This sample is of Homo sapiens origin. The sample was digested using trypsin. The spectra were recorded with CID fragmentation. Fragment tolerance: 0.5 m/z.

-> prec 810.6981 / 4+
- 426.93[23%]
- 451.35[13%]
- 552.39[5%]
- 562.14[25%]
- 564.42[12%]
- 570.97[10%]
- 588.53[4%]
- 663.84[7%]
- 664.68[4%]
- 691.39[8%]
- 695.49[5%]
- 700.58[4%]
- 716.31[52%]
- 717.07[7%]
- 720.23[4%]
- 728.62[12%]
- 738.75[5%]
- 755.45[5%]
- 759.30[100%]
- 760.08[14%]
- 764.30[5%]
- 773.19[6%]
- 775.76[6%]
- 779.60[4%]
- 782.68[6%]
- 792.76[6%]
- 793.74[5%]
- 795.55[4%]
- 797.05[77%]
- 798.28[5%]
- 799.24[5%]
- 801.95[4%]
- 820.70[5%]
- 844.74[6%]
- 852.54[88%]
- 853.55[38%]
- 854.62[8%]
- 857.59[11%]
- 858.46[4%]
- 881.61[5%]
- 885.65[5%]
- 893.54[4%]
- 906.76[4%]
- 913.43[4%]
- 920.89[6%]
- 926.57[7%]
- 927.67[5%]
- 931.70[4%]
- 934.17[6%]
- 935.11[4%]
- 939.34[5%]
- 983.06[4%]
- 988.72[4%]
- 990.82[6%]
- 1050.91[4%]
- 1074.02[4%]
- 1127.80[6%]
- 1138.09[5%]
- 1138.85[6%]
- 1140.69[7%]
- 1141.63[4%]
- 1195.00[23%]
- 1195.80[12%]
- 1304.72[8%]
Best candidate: [TMTpro]-YVVEMTIWEEEK[TMTpro]ELPPELQIR
Chance of being right: 99%
Formula: C136[13C]14H237N29[15N]4O43S
Precursor error: +5.8 ppm
Matched intensity: 31%
Cleavages seen: 7 of 20
Protein match: E3 ubiquitin-protein ligase UBR1 (UBR1, Q8IWV7)
Observed mass: 3238.763 Da
What each peak is: y7 (852.54), y7 M+1 (853.55), y7++ (426.93), b14++ (1195.00), b9++ (728.62), b11++ (857.59), b7++ (570.97), b7 (1140.69), b5 (926.57), y6 (755.45), b5 M+1 (927.67), b4 (795.55), b7 M+1 (1141.63)